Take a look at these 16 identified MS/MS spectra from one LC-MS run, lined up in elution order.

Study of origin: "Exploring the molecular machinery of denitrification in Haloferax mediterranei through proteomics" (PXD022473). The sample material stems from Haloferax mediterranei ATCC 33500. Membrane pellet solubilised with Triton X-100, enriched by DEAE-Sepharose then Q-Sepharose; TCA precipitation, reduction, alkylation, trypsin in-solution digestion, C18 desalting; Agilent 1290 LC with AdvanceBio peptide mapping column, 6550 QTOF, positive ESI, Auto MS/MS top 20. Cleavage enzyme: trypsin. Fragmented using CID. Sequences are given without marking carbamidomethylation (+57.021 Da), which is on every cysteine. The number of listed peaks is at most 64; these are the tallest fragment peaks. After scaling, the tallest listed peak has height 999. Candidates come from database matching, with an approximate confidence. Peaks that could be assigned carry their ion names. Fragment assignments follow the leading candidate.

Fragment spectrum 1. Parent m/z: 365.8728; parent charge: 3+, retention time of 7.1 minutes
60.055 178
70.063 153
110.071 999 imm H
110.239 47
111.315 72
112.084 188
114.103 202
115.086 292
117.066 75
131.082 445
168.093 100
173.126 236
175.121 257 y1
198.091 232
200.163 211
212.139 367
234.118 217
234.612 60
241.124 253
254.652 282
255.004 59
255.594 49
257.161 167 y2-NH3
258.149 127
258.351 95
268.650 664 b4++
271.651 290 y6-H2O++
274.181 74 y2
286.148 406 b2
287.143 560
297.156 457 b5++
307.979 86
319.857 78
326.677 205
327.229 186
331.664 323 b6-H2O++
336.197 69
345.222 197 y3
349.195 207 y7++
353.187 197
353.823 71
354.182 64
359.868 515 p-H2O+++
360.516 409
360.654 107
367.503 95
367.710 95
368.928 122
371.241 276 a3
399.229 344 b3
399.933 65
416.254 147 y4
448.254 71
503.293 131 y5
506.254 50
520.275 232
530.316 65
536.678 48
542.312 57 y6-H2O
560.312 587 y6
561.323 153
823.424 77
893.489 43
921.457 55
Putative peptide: RELHGSAAVR (prob. 99%)
Bond coverage: 8 of 9
Species: Haloferax mediterranei

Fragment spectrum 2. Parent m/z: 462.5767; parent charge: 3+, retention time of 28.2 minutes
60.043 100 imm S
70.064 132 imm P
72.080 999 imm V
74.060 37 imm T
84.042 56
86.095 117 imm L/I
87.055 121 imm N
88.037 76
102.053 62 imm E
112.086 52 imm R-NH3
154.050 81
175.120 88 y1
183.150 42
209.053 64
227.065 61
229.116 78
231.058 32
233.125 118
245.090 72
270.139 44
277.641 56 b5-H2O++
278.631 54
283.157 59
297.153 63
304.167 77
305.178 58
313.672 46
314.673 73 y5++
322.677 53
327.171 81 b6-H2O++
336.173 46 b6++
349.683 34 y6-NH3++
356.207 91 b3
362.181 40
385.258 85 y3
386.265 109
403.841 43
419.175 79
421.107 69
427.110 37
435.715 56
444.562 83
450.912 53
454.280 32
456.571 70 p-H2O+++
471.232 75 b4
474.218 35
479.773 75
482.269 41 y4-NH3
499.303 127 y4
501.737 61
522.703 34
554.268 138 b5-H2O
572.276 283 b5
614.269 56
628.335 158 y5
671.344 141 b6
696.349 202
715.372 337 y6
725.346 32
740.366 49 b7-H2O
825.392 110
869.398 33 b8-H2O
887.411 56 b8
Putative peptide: RQADTVSENPLR (prob. 99%)
Bond coverage: 8 of 11
Species: Haloferax mediterranei

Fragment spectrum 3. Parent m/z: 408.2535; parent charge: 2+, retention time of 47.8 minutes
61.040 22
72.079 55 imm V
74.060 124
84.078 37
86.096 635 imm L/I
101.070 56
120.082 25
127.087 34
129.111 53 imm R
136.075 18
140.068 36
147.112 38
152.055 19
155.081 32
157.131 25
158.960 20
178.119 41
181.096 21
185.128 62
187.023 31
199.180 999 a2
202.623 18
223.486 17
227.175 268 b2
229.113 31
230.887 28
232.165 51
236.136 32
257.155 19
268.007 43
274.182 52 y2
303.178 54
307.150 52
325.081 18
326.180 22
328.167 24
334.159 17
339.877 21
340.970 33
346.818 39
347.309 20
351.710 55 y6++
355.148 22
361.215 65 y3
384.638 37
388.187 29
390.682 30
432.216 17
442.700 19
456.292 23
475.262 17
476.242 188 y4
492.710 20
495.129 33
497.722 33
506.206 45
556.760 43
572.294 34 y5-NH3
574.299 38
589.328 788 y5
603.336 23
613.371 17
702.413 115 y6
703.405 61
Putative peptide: LILDSVR (prob. 95%)
Bond coverage: 5 of 6
Species: Haloferax mediterranei

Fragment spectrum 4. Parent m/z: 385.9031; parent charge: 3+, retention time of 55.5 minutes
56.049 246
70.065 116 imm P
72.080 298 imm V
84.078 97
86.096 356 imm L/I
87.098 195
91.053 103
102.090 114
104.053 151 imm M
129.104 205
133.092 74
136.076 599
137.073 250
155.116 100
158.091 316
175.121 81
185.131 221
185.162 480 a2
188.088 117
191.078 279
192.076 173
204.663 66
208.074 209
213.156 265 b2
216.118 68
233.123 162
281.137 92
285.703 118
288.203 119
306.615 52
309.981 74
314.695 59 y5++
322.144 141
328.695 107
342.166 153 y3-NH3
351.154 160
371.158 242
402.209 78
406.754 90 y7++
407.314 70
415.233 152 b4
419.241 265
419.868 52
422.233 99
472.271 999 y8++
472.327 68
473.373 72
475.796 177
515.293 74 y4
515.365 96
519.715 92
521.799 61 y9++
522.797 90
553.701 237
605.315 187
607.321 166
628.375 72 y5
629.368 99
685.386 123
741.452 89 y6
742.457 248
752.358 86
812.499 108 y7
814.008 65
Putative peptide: LVMAIIRPDK (prob. 99%)
Bond coverage: 6 of 9

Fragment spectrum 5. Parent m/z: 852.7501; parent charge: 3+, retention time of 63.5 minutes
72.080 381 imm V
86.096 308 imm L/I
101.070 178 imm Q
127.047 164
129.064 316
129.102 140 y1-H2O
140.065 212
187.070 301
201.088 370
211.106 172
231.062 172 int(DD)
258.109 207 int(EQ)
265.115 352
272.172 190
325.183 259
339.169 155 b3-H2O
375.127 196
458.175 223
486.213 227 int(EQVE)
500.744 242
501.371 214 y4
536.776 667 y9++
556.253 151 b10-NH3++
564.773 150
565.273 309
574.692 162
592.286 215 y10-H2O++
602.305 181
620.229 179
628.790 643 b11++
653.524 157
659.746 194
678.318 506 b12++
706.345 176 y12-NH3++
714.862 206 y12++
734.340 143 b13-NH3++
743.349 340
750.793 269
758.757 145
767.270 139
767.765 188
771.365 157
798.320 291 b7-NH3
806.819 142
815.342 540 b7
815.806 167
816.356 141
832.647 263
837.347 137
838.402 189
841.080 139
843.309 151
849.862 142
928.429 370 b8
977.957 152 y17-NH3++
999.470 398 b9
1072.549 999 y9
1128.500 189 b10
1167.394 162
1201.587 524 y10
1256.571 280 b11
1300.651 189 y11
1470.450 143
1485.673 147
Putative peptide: AREEVDDIAEQVEPDDEDLLKK (prob. 90%)
Bond coverage: 8 of 21

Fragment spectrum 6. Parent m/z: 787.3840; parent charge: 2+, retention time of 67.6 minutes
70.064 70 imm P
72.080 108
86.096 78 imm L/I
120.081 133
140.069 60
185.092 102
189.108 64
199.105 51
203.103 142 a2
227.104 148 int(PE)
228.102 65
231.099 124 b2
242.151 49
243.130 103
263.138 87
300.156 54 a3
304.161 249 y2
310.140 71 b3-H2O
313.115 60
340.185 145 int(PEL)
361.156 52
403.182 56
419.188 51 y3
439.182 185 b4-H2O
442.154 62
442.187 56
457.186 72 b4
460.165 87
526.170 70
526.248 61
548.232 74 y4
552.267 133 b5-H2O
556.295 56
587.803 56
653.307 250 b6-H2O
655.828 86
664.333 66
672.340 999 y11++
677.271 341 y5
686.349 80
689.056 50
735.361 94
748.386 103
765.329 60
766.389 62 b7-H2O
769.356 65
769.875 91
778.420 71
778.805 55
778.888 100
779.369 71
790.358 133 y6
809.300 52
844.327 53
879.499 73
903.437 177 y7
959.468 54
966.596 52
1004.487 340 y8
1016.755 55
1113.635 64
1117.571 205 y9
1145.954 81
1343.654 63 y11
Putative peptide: ETPELTLLEEDER (prob. 99%)
Bond coverage: 9 of 12
Species: Haloferax mediterranei

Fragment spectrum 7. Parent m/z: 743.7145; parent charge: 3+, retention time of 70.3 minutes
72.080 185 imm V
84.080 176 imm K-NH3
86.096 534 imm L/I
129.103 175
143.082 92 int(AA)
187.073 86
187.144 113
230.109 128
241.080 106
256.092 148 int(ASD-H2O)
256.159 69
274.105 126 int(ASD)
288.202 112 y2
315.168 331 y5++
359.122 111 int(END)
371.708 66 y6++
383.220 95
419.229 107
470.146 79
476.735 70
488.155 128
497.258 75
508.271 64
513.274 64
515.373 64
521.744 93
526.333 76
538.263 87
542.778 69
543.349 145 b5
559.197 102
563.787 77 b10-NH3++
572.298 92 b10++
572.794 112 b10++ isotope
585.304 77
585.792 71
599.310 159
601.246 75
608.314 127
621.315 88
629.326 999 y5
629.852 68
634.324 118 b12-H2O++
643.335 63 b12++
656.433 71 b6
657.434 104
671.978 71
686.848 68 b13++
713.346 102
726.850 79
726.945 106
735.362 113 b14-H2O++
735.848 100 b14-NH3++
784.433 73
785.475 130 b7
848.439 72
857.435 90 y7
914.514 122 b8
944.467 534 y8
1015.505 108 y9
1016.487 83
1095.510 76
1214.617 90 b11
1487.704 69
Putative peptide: KVTTILEENDAASDLPEDLR (prob. 99%)
Bond coverage: 11 of 19
Species: Haloferax mediterranei

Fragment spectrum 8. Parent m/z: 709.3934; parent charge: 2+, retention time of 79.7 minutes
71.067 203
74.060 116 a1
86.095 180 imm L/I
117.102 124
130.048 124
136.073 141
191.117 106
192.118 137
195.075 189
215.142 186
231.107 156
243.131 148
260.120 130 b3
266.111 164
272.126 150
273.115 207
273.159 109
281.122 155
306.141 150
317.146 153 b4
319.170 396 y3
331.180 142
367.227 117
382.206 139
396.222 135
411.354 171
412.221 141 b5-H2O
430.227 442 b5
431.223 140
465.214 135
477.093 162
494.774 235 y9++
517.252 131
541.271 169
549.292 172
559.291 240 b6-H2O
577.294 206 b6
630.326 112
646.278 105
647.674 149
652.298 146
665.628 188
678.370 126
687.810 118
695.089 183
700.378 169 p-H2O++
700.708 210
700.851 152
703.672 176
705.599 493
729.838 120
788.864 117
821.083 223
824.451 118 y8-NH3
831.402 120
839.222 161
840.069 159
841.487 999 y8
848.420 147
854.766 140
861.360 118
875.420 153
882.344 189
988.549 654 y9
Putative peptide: TGTGIFPQAILGSR (prob. 90%)
Bond coverage: 5 of 13
Species: Haloferax mediterranei

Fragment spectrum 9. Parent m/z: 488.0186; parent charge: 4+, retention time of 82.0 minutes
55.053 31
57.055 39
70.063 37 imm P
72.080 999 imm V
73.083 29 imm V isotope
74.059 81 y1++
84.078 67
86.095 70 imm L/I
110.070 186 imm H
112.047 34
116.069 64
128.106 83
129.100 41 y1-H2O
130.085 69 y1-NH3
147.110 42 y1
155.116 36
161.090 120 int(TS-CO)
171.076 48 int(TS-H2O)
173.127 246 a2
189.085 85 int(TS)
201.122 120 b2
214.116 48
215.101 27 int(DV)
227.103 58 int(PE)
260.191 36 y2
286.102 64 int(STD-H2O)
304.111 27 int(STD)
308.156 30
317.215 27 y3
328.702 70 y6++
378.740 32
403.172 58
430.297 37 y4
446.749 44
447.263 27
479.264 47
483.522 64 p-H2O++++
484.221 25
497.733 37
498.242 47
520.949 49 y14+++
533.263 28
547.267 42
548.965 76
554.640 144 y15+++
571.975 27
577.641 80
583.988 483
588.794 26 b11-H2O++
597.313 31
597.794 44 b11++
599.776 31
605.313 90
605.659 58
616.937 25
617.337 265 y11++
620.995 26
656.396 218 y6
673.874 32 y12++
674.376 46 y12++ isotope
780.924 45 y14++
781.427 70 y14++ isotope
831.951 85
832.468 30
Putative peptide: VTSTDVIHGFHVPELGLK (prob. 99%)
Bond coverage: 11 of 17
Species: Haloferax mediterranei

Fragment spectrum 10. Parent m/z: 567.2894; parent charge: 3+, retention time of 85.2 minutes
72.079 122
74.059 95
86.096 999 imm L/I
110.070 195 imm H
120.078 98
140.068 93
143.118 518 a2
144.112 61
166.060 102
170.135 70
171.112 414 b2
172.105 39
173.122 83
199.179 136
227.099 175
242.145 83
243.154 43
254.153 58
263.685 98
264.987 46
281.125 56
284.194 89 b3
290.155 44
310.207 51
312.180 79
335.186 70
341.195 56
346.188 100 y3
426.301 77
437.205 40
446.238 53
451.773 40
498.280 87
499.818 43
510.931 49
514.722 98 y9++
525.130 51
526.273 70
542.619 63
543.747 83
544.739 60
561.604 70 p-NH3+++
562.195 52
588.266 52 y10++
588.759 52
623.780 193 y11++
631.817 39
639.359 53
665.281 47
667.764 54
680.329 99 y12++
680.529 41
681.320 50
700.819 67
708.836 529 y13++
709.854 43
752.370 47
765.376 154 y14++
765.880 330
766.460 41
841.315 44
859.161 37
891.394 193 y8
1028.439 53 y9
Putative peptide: GLLGLAFHPEFGDNGR (prob. 99%)
Bond coverage: 8 of 15
Species: Haloferax mediterranei

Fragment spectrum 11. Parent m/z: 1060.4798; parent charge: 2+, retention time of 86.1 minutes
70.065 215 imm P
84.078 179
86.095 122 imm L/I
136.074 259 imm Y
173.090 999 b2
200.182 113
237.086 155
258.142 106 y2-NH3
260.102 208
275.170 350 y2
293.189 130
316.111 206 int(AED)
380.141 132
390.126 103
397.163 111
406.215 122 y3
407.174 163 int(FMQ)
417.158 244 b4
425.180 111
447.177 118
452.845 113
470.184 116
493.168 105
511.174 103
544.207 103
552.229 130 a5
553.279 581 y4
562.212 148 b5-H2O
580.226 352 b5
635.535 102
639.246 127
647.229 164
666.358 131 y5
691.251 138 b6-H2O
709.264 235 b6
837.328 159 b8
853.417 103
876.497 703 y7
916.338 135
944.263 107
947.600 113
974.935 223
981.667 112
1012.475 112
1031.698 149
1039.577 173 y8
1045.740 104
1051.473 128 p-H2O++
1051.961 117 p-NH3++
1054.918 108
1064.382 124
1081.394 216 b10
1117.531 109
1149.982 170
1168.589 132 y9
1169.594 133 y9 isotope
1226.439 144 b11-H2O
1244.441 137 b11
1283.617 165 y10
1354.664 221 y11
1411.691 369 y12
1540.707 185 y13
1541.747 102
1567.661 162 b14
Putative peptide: TAEDYEGADEYPLIFMQK (prob. 99%)
Bond coverage: 13 of 17
Species: Haloferax mediterranei

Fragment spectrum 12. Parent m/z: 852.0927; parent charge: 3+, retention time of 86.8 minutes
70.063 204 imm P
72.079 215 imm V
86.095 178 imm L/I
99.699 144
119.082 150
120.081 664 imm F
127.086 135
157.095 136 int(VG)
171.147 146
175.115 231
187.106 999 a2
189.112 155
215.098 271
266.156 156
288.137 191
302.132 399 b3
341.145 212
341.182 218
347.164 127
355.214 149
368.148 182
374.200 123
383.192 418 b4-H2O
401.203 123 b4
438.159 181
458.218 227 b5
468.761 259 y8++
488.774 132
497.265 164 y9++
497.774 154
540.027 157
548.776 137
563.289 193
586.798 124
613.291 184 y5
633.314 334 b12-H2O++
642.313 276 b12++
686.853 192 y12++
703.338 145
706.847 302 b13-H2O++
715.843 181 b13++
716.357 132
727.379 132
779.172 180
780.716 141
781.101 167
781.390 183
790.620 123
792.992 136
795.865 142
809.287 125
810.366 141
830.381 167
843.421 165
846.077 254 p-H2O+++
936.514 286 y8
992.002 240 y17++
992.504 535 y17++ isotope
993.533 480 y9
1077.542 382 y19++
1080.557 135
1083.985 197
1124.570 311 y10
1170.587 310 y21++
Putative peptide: DVSVGNPLREDTFMGPLIEAEHK (prob. 99%)
Bond coverage: 11 of 22
Species: Haloferax mediterranei

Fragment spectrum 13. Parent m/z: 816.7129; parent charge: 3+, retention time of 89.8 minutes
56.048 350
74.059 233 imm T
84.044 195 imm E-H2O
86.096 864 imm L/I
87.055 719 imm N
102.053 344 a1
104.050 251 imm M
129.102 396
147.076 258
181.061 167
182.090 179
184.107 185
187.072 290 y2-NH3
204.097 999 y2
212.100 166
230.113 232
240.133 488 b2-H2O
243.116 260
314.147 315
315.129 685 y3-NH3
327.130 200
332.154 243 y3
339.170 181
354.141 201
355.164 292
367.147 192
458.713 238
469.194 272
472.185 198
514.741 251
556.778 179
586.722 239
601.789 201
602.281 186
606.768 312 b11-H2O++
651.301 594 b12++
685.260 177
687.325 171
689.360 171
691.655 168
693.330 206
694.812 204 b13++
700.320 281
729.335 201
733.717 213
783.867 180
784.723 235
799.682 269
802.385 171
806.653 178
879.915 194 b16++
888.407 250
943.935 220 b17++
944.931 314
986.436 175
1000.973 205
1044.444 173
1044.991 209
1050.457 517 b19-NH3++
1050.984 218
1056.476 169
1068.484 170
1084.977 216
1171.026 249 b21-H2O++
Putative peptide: EKTPEQAMSDLASQLEQTEQNA (prob. 90%)
Bond coverage: 6 of 21
Species: Haloferax mediterranei

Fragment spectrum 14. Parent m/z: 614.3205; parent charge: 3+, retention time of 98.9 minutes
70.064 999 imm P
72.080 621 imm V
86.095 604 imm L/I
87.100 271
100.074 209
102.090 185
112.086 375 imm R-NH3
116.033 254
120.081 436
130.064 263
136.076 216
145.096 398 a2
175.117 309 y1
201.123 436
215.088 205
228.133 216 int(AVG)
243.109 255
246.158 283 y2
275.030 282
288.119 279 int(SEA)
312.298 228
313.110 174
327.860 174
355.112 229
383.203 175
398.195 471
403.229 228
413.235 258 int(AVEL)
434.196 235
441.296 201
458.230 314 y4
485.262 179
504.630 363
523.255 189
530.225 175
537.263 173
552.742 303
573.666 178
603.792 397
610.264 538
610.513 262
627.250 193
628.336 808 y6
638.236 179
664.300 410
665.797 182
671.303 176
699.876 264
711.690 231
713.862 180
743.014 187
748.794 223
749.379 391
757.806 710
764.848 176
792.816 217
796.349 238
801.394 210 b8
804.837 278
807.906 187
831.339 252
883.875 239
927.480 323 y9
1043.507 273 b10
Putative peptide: ATSEAVELLEAVGIPDAR (prob. 90%)
Bond coverage: 7 of 17
Species: Haloferax mediterranei

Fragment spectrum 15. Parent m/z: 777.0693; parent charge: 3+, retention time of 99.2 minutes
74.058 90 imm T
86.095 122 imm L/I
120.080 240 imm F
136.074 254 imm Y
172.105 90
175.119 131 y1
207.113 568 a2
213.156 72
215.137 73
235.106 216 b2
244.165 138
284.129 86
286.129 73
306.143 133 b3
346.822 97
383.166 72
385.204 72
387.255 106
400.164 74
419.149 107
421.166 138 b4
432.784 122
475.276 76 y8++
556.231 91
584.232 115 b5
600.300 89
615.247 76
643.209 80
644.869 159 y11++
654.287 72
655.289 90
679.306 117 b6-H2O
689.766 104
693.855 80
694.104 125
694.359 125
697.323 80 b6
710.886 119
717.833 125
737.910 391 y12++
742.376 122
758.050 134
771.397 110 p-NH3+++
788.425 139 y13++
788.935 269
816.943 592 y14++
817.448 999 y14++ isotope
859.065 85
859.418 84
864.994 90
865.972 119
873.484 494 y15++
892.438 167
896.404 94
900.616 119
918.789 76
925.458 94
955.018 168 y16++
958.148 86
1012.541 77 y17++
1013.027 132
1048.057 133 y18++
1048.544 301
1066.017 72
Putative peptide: SFADYLGTWPELPEPVRPVR (prob. 99%)
Bond coverage: 10 of 19
Species: Haloferax mediterranei

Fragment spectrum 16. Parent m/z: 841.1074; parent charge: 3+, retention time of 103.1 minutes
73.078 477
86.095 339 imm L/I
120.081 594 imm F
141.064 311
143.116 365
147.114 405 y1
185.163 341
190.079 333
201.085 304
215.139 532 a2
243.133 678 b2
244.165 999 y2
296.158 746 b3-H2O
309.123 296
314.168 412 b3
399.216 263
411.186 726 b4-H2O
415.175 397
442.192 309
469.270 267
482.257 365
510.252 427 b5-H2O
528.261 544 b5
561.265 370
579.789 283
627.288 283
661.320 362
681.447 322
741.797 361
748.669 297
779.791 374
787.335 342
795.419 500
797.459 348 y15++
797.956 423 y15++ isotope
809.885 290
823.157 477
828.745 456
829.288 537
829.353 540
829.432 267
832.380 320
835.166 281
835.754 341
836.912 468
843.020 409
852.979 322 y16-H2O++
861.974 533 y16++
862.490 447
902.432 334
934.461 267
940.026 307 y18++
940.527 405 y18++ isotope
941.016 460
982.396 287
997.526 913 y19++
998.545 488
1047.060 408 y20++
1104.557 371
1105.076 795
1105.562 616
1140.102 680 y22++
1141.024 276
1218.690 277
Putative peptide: ELADVDGVEPHLLVDSASGLFLPK (prob. 90%)
Bond coverage: 9 of 23
Species: Haloferax mediterranei